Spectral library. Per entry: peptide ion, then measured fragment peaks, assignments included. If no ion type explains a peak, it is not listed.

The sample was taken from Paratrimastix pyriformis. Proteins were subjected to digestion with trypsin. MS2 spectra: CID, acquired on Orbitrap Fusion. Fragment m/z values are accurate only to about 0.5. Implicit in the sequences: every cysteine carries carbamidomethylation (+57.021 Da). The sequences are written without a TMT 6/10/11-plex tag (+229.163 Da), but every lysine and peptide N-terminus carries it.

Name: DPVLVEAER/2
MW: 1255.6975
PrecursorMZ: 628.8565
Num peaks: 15
287.22 2 y2-NH3
345.21 56 b1
358.19 2 y3-NH3
375.15 23 y3
376.16 2 y3+i
541.28 11 b3
542.31 1 b3+i
603.26 4 y5
619.78 12 prec-H2O^2
654.25 18 b4
753.44 16 b5
882.48 32 b6
912.68 100 y8
953.52 7 b7
1082.65 18 b8
Confidence in the match: 99%